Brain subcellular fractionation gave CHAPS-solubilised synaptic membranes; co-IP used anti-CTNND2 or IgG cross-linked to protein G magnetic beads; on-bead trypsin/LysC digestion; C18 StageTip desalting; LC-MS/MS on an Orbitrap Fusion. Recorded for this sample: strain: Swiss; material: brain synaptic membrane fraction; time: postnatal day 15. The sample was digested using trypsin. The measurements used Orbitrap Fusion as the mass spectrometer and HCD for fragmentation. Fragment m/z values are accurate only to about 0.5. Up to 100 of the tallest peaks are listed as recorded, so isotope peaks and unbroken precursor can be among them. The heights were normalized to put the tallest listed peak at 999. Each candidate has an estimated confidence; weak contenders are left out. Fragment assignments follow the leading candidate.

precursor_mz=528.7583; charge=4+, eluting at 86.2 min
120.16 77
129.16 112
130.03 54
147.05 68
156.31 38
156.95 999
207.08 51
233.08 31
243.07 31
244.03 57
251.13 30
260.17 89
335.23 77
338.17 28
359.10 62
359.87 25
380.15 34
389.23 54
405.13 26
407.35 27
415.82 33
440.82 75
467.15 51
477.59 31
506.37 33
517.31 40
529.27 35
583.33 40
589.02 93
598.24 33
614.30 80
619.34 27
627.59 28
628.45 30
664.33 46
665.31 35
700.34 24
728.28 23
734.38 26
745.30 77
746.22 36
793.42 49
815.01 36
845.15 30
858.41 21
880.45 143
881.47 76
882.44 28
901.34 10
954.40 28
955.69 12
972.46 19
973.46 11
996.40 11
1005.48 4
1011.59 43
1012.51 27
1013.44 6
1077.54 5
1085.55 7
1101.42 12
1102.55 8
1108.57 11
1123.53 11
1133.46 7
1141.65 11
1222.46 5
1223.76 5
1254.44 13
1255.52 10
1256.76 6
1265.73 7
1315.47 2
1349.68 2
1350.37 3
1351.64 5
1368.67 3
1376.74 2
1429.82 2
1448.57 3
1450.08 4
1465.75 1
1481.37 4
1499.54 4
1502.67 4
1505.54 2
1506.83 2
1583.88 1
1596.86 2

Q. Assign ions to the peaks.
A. 129.16 y1-H2O; 147.05 y1; 207.08 a2; 260.17 y2; 389.23 y3; 440.82 y7++; 467.15 b4-H2O; 506.37 y8++; 517.31 y4; 589.02 y14+++; 614.30 b5; 664.33 y5; 745.30 b6; 746.22 b6 iso1; 793.42 y6; 858.41 b7; 880.45 y7; 881.47 y7 iso1; 954.40 b8-H2O; 972.46 b8; 973.46 b8 iso1; 1011.59 y8; 1012.51 y8 iso1; 1448.57 b12

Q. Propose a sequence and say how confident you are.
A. FSLHEMLNEMSEFKELK
Assignment confidence: 99%
Next best: none

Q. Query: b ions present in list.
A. b5, b6, b7, b8 and b12.

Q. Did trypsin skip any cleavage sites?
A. Missed cleavage count: 1; located after K14.